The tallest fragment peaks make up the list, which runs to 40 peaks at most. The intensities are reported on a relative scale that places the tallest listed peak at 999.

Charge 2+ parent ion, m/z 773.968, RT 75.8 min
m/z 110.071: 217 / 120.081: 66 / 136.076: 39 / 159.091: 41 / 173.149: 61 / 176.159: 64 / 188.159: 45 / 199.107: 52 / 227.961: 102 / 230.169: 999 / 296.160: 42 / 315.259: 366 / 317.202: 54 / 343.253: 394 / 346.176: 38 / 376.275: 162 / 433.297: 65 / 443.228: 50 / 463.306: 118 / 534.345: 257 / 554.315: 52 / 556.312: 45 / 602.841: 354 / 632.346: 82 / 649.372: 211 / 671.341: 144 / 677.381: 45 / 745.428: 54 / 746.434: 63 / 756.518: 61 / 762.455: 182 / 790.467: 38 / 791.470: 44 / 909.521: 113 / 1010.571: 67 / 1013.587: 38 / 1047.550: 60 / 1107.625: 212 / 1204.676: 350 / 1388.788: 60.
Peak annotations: 376.275 (y_1), 463.306 (y_2), 534.345 (y_3), 649.372 (y_4), 762.455 (y_5), 909.521 (y_6), 1010.571 (y_7), 1107.625 (y_8), 554.315 (y_8^2), 1204.676 (y_9), 602.841 (y_9^2), 343.253 (b_1), 1013.587 (b_7), 632.346 (y_4-NH3), 745.428 (y_5-NH3), 315.259 (a_1), 199.107 (int PT), 296.160 (int PPT), 346.176 (int PTF), 443.228 (int PPTF), 556.312 (int PPTFL), 671.341 (int PPTFLD), 120.081 (immonium F), 230.169 (tag ion)
Sequence: [TMT6plex]-LPPTFLDASK[TMT6plex]
Posterior probability: 99%
Mods: a TMT 6/10/11-plex tag on the N-terminus and a TMT 6/10/11-plex tag on K10
Chemical formula: C67[13C]8H121N13[15N]2O19
Calculated monoisotopic mass: 1545.9172 Da
Share of listed intensity explained: 81%
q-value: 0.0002
Measured neutral mass: 1545.921 Da
Residues the ladder does not order: none

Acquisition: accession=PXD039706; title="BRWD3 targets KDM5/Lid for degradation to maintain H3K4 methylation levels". Sample origin: Drosophila melanogaster. Conditions of this sample: material: embryos; time: 18-24 h after egg laying; extract: anti-HA immunoprecipitation; mixed conditions: BRWD3-HA IP and Oregon-R control IP, 3 replicates each. Protein digestion was performed with trypsin. The spectra come from Orbitrap Fusion, and fragmentation was by HCD.